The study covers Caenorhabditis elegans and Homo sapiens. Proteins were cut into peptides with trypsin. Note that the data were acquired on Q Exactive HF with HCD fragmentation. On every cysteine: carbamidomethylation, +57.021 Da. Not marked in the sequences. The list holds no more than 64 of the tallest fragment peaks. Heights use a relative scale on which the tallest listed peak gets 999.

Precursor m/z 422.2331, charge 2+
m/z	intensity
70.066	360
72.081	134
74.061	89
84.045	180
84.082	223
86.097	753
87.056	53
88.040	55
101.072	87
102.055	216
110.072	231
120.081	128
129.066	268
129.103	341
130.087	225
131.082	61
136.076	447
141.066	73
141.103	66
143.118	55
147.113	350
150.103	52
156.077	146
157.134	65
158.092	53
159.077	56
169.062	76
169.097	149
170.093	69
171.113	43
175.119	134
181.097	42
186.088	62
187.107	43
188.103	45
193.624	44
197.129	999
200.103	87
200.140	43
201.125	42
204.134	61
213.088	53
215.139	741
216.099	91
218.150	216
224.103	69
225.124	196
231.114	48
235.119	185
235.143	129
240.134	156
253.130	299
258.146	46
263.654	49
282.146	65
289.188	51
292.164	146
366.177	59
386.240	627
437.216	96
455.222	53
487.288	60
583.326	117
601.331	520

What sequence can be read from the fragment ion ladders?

The precursor ion at m/z 422.2331 carries charge 2+, so its neutral mass is 842.452 Da.

Here is the y series, read from the C-terminus and starting from water plus a proton (19.018):
y1 147.113: +128.095 = K
y2 218.150: +71.037 = A
y3 289.188: +71.038 = A
y4 386.240: +97.052 = P
y5 487.288: +101.048 = T
y(n) 601.331: +114.043 = maybe N, or G + G
Difference between MH+ and the last y ion: 242.13 = tentatively E + L/I, or K + N, order unknown

Partial sequence: [242.13 Da][114.043 Da]TPAAK.

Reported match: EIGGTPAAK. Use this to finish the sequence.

The gap of 242.13 is EI, calculated 242.127.
The gap of 114.043 is GG, calculated 114.043.
Peptide mass: 842.450 Da (calculated).

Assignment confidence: confident, 99%
Fragment annotation: 70.066 immonium P, 74.061 immonium T, 84.045 immonium E-H2O, 84.082 immonium K-NH3, 86.097 immonium L/I, 102.055 a1, 129.103 y1-H2O, 130.087 y1-NH3, 131.082 internal GT-CO, 141.066 internal GT-H2O, 141.103 internal PA-CO, 143.118 internal IG-CO, 147.113 y1, 159.077 internal GT, 169.097 internal PA, 171.113 internal IG, 193.624 y4²⁺, 200.140 y2-H2O, 201.125 y2-NH3, 215.139 a2, 216.099 internal GGT, 218.150 y2, 225.124 b2-H2O, 235.143 y5-H2O²⁺, 240.134 internal PAA, 263.654 y6-H2O²⁺, 282.146 b3-H2O, 289.188 y3, 292.164 y7-H2O²⁺, 386.240 y4, 487.288 y5, 583.326 y7-H2O, 601.331 y7